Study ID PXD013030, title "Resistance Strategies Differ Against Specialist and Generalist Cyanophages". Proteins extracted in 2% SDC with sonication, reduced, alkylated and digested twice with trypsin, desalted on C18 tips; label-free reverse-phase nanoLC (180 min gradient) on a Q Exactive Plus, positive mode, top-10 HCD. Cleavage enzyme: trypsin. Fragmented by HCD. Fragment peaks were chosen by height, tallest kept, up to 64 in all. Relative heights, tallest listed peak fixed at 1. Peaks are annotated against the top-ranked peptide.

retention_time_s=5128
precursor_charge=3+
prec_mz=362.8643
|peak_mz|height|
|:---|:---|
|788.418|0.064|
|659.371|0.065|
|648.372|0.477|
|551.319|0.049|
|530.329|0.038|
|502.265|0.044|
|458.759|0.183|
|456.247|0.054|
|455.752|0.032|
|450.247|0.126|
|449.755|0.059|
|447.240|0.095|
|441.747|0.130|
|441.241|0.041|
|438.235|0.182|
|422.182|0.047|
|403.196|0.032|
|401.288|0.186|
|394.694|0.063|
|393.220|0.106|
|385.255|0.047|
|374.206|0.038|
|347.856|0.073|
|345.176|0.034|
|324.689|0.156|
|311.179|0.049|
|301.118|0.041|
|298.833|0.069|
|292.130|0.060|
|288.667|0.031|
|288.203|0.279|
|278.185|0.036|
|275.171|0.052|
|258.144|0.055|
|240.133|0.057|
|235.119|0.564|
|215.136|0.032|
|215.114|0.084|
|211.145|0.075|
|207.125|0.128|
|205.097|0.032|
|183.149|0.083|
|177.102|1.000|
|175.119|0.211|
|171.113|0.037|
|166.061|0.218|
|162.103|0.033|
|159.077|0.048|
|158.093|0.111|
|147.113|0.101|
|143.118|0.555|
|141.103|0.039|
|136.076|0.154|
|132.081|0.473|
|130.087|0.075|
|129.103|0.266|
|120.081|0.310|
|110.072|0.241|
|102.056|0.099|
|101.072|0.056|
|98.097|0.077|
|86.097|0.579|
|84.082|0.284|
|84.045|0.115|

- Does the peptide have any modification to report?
  Yes, specifically carbamidomethylation on the N-terminus.

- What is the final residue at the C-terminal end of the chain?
  K, lysine.

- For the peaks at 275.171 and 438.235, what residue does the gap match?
  The gap is 163.064, which matches tyrosine (Y), residue mass 163.063.

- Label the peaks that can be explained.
  147.113 -> y1 +K, 275.171 -> y2 +Q, 438.235 -> y3 +Y, 551.319 -> y4 +I, 648.372 -> y5 +P, 324.689 -> y5++, 393.220 -> y6++ +H, 441.747 -> y7++ +P, 205.097 -> b1 +[Carbamidomethyl]-F, 129.103 -> y1-H2O, 130.087 -> y1-NH3, 258.144 -> y2-NH3, 177.102 -> a1, 183.149 -> PI-CO internal, 207.125 -> PH-CO internal, 211.145 -> PI internal, 235.119 -> PH internal, 292.130 -> YQ internal, 374.206 -> PIY internal, 502.265 -> PIYQ internal, 84.045 -> immonium Q-NH3, 84.082 -> immonium K-NH3, 86.097 -> immonium L/I, 101.072 -> immonium Q, 110.072 -> immonium H, 120.081 -> immonium F, 136.076 -> immonium Y

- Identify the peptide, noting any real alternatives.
  [Carbamidomethyl]-FPHPIYQK
Assignment confidence: 0.85
Competing matches: nothing close

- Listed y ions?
  y1, y2, y3, y4, y5, y6 and y7.

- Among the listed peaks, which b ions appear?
  b1.